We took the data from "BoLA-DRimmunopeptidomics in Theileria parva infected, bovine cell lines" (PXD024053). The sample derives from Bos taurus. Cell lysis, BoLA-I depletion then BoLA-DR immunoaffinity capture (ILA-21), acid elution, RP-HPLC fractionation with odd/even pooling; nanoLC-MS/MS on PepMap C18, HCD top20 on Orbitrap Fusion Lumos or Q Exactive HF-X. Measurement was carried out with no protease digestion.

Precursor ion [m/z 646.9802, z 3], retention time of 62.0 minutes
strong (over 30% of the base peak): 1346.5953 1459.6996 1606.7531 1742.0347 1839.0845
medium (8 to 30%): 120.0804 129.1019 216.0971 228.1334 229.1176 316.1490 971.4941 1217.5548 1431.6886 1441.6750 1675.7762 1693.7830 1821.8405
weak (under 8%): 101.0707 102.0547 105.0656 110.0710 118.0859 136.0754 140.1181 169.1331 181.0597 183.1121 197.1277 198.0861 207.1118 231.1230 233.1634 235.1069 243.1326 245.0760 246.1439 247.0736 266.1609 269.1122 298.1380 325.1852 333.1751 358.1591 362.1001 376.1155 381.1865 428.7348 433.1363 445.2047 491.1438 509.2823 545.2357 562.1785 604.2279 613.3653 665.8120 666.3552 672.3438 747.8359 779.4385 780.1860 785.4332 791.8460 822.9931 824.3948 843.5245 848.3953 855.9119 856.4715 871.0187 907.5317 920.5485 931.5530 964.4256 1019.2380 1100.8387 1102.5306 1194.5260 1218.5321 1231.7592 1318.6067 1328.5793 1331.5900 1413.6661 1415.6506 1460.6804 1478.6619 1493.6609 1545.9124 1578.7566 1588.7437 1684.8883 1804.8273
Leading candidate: KHDKYLADMDELFSQV 99%
Modified residues: none
Molecular formula: C86H131N21O28S
Precursor error: -0.3 ppm
Matched intensity: 68%
Cleavages seen: 14 of 15
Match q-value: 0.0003
Observed mass: 1937.919 Da
Residues the ladder does not order: K1-H2
Matched peaks: 118.09 [y1]; 246.14 [y2]; 333.18 [y3]; 266.16 [b2]; 381.19 [b3]; 509.28 [b4]; 672.34 [b5]; 785.43 [b6]; 856.47 [b7]; 428.73 [b7^2]; 971.49 [b8]; 1102.53 [b9]; 1217.55 [b10]; 1346.60 [b11]; 1459.70 [b12]; 1606.75 [b13]; 1693.78 [b14]; 1821.84 [b15]; 228.13 [y2-H2O]; 229.12 [y2-NH3]; 316.15 [y3-NH3]; 1328.58 [b11-H2O]; 1441.68 [b12-H2O]; 1588.74 [b13-H2O]; 1675.78 [b14-H2O]; 1804.83 [b15-NH3]; 1318.61 [a11]; 1431.69 [a12]; 1578.76 [a13]; 198.09 [int SQ-H2O]; 207.11 [int FS-CO]; 216.10 [int SQ]; 235.11 [int FS]; 243.13 [int EL]; 245.08 [int DE]; 247.07 [int DM]; 358.16 [int DEL]; 362.10 [int DMD]; 376.12 [int MDE]; 433.14 [int ADMD]; 491.14 [int DMDE]; 101.07 [Imm-Q]; 102.05 [Imm-E]; 110.07 [Imm-H]; 120.08 [Imm-F]; 136.08 [Imm-Y]